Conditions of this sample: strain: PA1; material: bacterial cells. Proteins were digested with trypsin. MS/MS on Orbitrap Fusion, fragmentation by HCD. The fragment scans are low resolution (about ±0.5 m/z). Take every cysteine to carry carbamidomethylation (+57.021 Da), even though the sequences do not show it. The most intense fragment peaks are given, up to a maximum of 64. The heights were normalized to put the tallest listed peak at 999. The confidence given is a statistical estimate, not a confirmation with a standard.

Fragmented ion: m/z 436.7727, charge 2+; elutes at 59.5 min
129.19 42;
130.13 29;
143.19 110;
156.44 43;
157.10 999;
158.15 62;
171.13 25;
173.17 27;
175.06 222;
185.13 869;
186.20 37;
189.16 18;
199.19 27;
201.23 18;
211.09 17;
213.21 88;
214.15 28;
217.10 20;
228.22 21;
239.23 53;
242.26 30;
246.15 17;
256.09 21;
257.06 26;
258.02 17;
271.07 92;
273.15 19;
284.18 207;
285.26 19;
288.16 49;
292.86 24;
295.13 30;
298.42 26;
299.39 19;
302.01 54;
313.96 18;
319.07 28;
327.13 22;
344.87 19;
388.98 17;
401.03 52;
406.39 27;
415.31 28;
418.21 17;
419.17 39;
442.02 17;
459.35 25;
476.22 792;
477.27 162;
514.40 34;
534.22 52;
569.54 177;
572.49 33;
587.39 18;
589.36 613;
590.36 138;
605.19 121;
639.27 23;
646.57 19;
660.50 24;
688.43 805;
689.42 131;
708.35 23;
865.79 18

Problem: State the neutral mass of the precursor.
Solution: 871.531 Da [(m/z − 1.00728) × 2].

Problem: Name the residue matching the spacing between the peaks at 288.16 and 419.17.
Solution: Observed 131.01, residue mass 131.04, matched to methionine (M).

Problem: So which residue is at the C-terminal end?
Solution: The residue is arginine (R).

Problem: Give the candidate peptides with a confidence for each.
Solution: AIVIGMLR
Reliability: 99%

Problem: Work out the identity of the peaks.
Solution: {"175.06": "y1 +R", "288.16": "y2 +L", "419.17": "y3 +M", "476.22": "y4 +G", "589.36": "y5 +I", "295.13": "y5^2+", "688.43": "y6 +V", "185.13": "b2 +AI", "284.18": "b3 +V", "271.07": "y2-NH3", "256.09": "a3", "157.10": "a2 or y1-H2O", "477.27": "y4 13C", "590.36": "y5 13C", "689.42": "y6 13C"}

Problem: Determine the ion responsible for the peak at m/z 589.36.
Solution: You are looking at y5 at m/z 589.36, which corresponds to the last 5 residues (IGMLR), charge 1+.

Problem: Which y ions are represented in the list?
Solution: y1, y2, y3, y4, y5 and y6.

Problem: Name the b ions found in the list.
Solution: b2 and b3.